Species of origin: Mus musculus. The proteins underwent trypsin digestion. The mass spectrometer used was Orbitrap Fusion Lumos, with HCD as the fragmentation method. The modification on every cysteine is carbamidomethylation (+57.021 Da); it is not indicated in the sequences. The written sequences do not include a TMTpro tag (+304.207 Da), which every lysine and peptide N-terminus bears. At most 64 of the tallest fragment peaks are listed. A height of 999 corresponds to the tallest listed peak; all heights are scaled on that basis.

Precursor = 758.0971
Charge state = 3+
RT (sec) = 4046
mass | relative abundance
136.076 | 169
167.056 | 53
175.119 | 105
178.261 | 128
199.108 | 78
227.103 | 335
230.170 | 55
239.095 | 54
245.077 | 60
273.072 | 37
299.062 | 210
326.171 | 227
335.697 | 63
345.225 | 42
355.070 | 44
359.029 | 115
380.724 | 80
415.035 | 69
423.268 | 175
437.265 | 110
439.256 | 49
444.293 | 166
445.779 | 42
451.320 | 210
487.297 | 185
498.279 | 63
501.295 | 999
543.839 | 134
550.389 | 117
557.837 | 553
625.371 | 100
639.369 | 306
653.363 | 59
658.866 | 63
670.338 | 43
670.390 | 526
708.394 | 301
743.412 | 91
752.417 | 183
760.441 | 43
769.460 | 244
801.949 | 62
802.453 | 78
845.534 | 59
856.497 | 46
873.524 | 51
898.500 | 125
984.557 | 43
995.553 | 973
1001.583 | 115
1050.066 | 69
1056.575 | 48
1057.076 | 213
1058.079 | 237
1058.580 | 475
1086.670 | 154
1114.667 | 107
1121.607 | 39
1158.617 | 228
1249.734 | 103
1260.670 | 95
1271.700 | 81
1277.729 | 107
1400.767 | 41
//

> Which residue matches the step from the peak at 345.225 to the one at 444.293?
The separation is 99.068, consistent with valine (V) at residue mass 99.068.

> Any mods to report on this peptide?
No modification to report.

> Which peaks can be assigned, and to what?
| m/z | ion |
|---|---|
| 136.076 | Y immonium |
| 175.119 | y1 |
| 199.108 | int PE-28 |
| 227.103 | int PE |
| 326.171 | int PEV |
| 335.697 | y6^2+ |
| 345.225 | y3 |
| 380.724 | b4^2+ |
| 437.265 | b5^2+ |
| 439.256 | int PEVL |
| 444.293 | y4 |
| 498.279 | y9^2+ |
| 501.295 | b6^2+ |
| 557.837 | b7^2+ |
| 639.369 | b8^2+ |
| 653.363 | y6-17 |
| 670.390 | y6 |
| 743.412 | b4-17 |
| 752.417 | b10^2+ |
| 760.441 | b4 |
| 769.460 | y7 |
| 801.949 | b11^2+ |
| 802.453 | b11^2+ isotope |
| 845.534 | a5 |
| 856.497 | b5-17 |
| 873.524 | b5 |
| 898.500 | y8 |
| 984.557 | b6-17 |
| 995.553 | y9 |
| 1001.583 | b6 |
| 1086.670 | a7 |
| 1114.667 | b7 |
| 1158.617 | y10 |
| 1249.734 | a8 |
| 1271.700 | y11 |
| 1277.729 | b8 |

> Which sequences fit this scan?
RGQNIQLYPEVPEVLGR
Confidence: 99%

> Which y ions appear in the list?
y1, y3, y4, y6, y7, y8, y9, y10 and y11.

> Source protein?
Magnesium-dependent phosphatase 1 (Mdp1, Q9D967), residues 41 to 57.

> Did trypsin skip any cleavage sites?
1 left uncut: after R1.